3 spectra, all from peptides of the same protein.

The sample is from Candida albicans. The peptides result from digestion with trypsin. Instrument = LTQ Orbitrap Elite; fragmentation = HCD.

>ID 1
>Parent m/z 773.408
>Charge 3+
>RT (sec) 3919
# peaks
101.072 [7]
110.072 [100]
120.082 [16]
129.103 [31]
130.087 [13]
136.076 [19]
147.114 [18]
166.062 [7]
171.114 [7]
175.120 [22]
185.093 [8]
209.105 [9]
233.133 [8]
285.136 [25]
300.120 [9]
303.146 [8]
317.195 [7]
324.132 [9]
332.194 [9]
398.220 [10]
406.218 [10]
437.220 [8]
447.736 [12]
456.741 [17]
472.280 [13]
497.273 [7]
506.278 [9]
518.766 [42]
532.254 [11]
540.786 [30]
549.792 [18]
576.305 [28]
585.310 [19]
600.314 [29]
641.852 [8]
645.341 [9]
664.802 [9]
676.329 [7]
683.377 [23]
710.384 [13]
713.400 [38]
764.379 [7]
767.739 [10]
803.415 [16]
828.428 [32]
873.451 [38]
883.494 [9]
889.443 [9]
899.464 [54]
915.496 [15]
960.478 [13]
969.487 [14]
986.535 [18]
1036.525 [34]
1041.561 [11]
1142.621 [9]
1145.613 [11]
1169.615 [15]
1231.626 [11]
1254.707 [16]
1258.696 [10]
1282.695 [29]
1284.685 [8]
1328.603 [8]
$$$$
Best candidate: LREQHFTVSAIHADLPQAER - secure, 99%
Annotated peaks: 101.072 [immonium Q], 110.072 [immonium H], 120.082 [immonium F], 175.120 [y1], 209.105 [internal HA], 285.136 [internal HF], 324.132 [internal HAD], 406.218 [b6²⁺], 437.220 [internal IHAD], 447.736 [b7-H2O²⁺], 456.741 [b7²⁺], 497.273 [b8-H2O²⁺], 506.278 [b8²⁺], 518.766 [y9²⁺], 540.786 [b9-H2O²⁺], 549.792 [b9²⁺], 576.305 [b10-H2O²⁺], 585.310 [b10²⁺], 600.314 [y5], 641.852 [b11²⁺], 645.341 [y12-H2O²⁺], 710.384 [b12²⁺], 713.400 [y6], 767.739 [parent-NH3³⁺], 803.415 [b14²⁺], 828.428 [y7], 899.464 [y8], 1036.525 [y9], 1169.615 [b10], 1254.707 [a11], 1282.695 [b11]

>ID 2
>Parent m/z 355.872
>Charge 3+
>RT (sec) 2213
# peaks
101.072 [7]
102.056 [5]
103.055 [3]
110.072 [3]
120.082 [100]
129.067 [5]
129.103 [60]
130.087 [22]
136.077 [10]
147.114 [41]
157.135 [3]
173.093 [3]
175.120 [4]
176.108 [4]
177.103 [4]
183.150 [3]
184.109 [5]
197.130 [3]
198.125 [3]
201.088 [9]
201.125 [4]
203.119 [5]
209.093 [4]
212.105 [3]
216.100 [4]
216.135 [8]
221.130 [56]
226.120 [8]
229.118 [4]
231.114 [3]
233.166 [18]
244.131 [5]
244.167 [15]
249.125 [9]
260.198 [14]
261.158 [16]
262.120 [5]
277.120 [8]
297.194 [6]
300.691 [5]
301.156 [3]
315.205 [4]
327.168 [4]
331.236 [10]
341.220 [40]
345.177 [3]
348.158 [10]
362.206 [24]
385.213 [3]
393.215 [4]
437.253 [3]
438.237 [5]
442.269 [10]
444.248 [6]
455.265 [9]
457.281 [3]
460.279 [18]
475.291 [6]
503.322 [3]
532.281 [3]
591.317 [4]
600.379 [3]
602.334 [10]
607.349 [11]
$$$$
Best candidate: SKVEFLTNK - secure, 99%
Annotated peaks: 102.056 [immonium E], 120.082 [immonium F], 129.103 [y1-H2O], 130.087 [y1-NH3], 147.114 [y1], 173.093 [y3-NH3²⁺], 198.125 [b2-H2O], 216.135 [b2], 244.131 [y2-NH3], 261.158 [y2], 297.194 [b3-H2O], 315.205 [b3], 345.177 [y3-NH3], 362.206 [y3], 444.248 [b4], 457.281 [y4-H2O], 475.291 [y4], 591.317 [b5]

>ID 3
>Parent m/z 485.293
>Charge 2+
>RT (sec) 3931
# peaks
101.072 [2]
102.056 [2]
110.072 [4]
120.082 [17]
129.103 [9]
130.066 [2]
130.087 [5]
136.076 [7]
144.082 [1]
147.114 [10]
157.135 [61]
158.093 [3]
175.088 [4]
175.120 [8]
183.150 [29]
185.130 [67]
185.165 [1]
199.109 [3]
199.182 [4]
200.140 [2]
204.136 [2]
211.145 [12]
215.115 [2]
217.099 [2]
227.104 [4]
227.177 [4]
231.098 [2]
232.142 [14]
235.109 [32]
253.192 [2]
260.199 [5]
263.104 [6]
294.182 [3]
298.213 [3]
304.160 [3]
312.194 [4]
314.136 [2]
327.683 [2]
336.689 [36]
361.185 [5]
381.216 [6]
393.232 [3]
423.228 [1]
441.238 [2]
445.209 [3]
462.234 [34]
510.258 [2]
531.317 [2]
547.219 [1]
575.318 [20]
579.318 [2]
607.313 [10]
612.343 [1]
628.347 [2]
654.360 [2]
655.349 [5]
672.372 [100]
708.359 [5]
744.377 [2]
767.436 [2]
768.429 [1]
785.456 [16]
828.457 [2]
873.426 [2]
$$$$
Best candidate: AILPITEGR - secure, 99%
Annotated peaks: 102.056 [immonium E], 157.135 [a2], 158.093 [y1-NH3], 175.120 [y1], 183.150 [internal LP-CO], 185.130 [b2], 199.182 [internal IL-CO], 211.145 [internal LP], 215.115 [y2-NH3], 227.177 [internal IL], 231.098 [internal TE], 232.142 [y2], 294.182 [internal PIT-H2O], 298.213 [b3], 312.194 [internal PIT], 327.683 [y6-H2O²⁺], 336.689 [y6²⁺], 361.185 [y3], 393.232 [y7²⁺], 441.238 [internal PITE], 445.209 [y4-NH3], 462.234 [y4], 575.318 [y5], 654.360 [y6-H2O], 655.349 [y6-NH3], 672.372 [y6], 768.429 [y7-NH3], 785.456 [y7]

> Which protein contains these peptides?
ATP-dependent RNA helicase eIF4A (TIF1, P87206).

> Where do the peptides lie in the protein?
AILPITEGR (53-61), SKVEFLTNK (273-281), LREQHFTVSAIHADLPQAER (282-301).

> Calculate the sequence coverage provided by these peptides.
The coverage comes to 38 of 397 residues, or 10%.